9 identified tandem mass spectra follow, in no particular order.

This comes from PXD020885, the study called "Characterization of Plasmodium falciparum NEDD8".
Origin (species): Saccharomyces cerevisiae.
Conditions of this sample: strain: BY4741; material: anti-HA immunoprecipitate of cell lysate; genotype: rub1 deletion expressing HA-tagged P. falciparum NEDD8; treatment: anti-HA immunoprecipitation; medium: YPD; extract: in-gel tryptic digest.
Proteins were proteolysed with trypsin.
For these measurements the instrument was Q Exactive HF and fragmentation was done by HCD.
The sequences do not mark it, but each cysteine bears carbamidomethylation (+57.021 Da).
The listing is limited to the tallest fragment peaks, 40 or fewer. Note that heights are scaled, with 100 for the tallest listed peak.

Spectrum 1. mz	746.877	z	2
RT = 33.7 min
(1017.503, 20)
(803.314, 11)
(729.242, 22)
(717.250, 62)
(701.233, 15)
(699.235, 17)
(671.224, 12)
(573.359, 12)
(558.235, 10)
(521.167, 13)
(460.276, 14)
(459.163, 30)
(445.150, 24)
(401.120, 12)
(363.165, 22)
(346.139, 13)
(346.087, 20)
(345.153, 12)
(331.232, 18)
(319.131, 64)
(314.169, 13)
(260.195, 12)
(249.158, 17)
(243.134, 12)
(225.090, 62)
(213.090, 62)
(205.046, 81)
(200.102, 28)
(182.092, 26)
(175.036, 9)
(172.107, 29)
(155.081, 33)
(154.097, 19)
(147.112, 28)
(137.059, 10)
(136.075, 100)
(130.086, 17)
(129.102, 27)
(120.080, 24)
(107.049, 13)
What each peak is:
147.11 → y1
260.20 → y2
331.23 → y3
460.28 → y4
573.36 → y5
1017.50 → y9
200.10 → b2
363.17 → b3
129.10 → y1-H2O
130.09 → y1-NH3
182.09 → b2-H2O
345.15 → b3-H2O
346.14 → b3-NH3
803.31 → b7-H2O
172.11 → a2
314.17 → internal LEA
346.09 → internal DDD
136.08 → immonium Y
Proposed peptides:
1. QAYIDDDVLEALK (confidence 99%)

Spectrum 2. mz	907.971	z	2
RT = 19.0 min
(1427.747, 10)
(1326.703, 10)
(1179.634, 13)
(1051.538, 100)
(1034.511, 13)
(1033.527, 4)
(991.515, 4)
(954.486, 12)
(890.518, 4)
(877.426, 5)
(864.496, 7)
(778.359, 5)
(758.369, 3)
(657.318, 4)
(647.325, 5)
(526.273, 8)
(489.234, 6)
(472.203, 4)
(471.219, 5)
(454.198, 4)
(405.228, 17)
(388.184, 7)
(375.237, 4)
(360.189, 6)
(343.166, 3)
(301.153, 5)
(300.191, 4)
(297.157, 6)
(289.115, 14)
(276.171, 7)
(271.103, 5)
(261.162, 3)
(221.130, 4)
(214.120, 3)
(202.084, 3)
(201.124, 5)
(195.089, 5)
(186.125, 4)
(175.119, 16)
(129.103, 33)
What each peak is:
175.12 → y1
405.23 → y3
657.32 → y5
758.37 → y6
954.49 → y8
1051.54 → y9
526.27 → y9(2+)
1179.63 → y10
1326.70 → y11
1427.75 → y12
289.12 → b3
388.18 → b4
489.23 → b5
1033.53 → y9-H2O
1034.51 → y9-NH3
271.10 → b3-H2O
471.22 → b5-H2O
472.20 → b5-NH3
360.19 → a4
186.13 → internal NV-CO
201.12 → internal VT
202.08 → internal SN
214.12 → internal NV
276.17 → internal FK
301.15 → internal SNV
Proposed peptides:
1. SSNVTFKPPVTHDMVR (confidence 99%)

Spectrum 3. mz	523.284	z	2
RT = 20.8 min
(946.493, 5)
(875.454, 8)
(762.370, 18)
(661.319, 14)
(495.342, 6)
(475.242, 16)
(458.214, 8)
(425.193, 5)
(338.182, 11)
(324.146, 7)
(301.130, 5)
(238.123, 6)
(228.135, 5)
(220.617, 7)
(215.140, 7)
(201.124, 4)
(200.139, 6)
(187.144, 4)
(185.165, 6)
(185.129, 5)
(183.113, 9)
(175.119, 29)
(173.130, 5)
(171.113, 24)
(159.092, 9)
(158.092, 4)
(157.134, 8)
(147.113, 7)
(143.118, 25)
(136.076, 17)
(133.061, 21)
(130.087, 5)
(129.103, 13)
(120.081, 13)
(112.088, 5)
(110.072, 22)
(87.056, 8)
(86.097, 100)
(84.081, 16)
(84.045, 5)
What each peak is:
175.12 → y1
338.18 → y2
475.24 → y3
661.32 → y4
762.37 → y5
875.45 → y6
946.49 → y7
171.11 → b2
158.09 → y1-NH3
458.21 → y3-NH3
143.12 → a2
157.13 → internal AL-CO
185.13 → internal AL
187.14 → internal LT-CO
215.14 → internal LT
301.13 → internal HY
324.15 → internal WH
425.19 → internal TWH
86.10 → immonium L/I
110.07 → immonium H
112.09 → immonium R-NH3
136.08 → immonium Y
159.09 → immonium W
Proposed peptides:
1. VALTWHYR (confidence 99%)

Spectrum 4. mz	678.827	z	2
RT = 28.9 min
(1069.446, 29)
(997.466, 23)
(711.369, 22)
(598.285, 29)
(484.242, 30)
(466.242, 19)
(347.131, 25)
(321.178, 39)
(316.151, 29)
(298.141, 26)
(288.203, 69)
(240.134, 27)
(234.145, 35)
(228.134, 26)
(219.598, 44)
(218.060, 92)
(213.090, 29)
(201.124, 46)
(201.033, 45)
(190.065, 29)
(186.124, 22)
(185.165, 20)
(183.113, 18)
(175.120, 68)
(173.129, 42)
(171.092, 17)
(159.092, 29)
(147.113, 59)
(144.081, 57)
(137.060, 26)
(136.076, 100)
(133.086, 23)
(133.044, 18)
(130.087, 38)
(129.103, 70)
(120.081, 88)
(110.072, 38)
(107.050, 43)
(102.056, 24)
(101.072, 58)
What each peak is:
147.11 → y1
234.15 → y2
321.18 → y3
484.24 → y4
598.29 → y5
711.37 → y6
218.06 → b2
129.10 → y1-H2O
130.09 → y1-NH3
190.07 → a2
298.14 → internal LDS-H2O
316.15 → internal LDS
133.04 → immonium C(cam)
136.08 → immonium Y
Proposed peptides:
1. GCLDSLLNYSSK (confidence 99%)

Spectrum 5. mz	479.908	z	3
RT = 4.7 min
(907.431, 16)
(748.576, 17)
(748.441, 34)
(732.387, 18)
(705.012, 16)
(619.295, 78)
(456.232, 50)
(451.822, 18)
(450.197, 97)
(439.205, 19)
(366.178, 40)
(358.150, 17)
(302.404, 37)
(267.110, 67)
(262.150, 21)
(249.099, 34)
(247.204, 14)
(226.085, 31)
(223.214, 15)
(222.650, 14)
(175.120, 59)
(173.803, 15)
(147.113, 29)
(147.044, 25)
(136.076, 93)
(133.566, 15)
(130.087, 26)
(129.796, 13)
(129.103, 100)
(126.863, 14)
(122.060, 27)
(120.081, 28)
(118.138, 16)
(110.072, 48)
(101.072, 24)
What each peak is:
175.12 → y1
262.15 → y2
456.23 → y4
732.39 → y6
619.30 → b6
439.21 → y4-NH3
358.15 → internal YGH
101.07 → immonium Q
110.07 → immonium H
136.08 → immonium Y
Proposed peptides:
1. KTSSQSSIYGHSR (confidence 90%)

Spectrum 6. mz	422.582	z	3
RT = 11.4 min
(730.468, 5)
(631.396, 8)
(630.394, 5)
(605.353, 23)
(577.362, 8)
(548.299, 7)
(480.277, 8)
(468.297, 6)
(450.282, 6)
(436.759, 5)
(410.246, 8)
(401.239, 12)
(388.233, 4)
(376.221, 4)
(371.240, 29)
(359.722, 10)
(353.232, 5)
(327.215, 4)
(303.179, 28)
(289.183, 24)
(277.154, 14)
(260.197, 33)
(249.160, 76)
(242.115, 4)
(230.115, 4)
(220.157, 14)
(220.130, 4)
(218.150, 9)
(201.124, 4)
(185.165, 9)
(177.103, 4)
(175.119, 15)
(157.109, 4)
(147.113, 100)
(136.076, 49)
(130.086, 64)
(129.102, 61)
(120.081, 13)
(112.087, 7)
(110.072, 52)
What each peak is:
147.11 → y1
218.15 → y2
376.22 → y4
548.30 → y6
371.24 → b3
468.30 → b4
605.35 → b5
303.18 → b5(2+)
359.72 → b6(2+)
410.25 → b7(2+)
129.10 → y1-H2O
130.09 → y1-NH3
201.12 → y2-NH3
353.23 → b3-H2O
450.28 → b4-H2O
401.24 → b7-H2O(2+)
436.76 → b8-H2O(2+)
480.28 → b9-H2O(2+)
230.12 → internal ASA
110.07 → immonium H
112.09 → immonium R-NH3
Proposed peptides:
1. RITPHLTASAAK (confidence 99%)

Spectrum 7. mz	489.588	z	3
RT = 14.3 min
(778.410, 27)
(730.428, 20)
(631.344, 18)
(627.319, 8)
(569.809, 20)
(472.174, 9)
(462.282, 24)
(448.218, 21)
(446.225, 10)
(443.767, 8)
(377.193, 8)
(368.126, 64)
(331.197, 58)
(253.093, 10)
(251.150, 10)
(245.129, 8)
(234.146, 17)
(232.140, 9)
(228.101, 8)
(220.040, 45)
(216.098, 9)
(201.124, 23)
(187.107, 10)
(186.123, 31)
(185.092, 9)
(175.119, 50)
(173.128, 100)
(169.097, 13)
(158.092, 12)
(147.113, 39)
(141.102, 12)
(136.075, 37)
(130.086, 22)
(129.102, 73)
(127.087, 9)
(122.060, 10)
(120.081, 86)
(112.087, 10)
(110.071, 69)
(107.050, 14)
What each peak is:
175.12 → y1
730.43 → y6
443.77 → y7(2+)
569.81 → y9(2+)
627.32 → y10(2+)
158.09 → y1-NH3
186.12 → a2
110.07 → immonium H
112.09 → immonium R-NH3
136.08 → immonium Y
Proposed peptides:
1. NVDHDRPPVYVR (confidence 90%)

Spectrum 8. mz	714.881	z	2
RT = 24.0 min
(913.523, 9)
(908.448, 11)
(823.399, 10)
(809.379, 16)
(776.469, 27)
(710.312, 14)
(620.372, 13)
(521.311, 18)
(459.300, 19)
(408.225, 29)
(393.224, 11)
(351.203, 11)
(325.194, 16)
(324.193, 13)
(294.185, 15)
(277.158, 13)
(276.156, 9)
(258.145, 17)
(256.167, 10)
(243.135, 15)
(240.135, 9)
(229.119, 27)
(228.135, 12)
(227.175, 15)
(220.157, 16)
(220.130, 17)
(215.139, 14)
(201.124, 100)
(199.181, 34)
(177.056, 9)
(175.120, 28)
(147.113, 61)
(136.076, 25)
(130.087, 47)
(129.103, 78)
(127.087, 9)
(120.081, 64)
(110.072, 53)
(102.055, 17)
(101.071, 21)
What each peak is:
147.11 → y1
294.19 → y2
351.20 → y3
408.23 → y4
521.31 → y5
620.37 → y6
776.47 → y8
913.52 → y9
229.12 → b2
710.31 → b7
809.38 → b8
908.45 → b9
129.10 → y1-H2O
130.09 → y1-NH3
277.16 → y2-NH3
201.12 → a2
215.14 → internal IE-CO
228.14 → internal IGG
243.14 → internal IE
256.17 → internal GVV
393.22 → internal HGVV
102.06 → immonium E
110.07 → immonium H
120.08 → immonium F
Proposed peptides:
1. DIEGTHGVVIGGFK (confidence 99%)

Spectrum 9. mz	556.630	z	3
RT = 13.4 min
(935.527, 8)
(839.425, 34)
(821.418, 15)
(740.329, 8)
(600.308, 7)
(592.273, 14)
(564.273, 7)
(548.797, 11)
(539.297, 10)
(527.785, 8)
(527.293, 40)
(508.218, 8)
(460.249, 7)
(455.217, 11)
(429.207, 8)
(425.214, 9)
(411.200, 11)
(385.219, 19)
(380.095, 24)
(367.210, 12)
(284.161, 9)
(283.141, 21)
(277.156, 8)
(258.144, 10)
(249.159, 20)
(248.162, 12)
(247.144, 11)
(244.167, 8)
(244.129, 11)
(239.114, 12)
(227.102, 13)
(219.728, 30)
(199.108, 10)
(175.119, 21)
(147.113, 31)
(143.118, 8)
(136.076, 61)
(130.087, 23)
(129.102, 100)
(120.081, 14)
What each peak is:
147.11 → y1
248.16 → y2
385.22 → y3
839.43 → y7
129.10 → y1-H2O
130.09 → y1-NH3
367.21 → y3-H2O
821.42 → y7-H2O
425.21 → internal STVH
455.22 → internal PEID
592.27 → internal PEIDH
136.08 → immonium Y
Proposed peptides:
1. KYISTVHPEIDHTK (confidence 90%)